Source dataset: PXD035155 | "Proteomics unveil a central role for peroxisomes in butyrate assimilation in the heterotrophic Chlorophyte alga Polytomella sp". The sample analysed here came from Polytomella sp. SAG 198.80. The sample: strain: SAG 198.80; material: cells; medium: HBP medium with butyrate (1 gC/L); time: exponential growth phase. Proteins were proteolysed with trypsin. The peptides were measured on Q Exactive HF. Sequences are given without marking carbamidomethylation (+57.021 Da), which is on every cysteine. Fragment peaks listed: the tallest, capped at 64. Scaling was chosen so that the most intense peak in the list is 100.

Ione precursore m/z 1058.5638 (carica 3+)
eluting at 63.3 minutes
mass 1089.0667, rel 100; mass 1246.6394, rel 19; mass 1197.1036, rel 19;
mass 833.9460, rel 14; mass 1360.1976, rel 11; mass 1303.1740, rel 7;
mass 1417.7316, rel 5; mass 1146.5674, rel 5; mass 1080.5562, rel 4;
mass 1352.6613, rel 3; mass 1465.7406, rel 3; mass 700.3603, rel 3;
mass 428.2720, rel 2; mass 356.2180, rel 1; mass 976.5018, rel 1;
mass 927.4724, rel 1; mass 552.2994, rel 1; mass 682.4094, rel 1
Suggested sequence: LLEVNLVTDPQVADAILAAGSLTYYDRPR [90%]
Formula: C142H229N37O45; Calculated monoisotopic mass: 3172.6768 Da; Intensity explained: 95%; Backbone bonds with an ion: 10 of 28; Protein: Clathrin heavy chain (PPAR00522_LOCUS12783, A0A7S0V4E8); Residues: 590-618; Order not shown by the fragments: L1-E3, P10-Q11, V12-D14, A15-D26, R27-R29
Interpreted peaks: 428.2720: y3, 833.9460: y15^2, 976.5018: y18^2, 1089.0667: y20^2, 1146.5674: y21^2, 1197.1036: y22^2, 1246.6394: y23^2, 1303.1740: y24^2, 1360.1976: y25^2, 356.2180: b3, 682.4094: b6, 1352.6613: y12-NH3, 1465.7406: y13-NH3, 1080.5562: y20-NH3^2, 552.2994: b5-NH3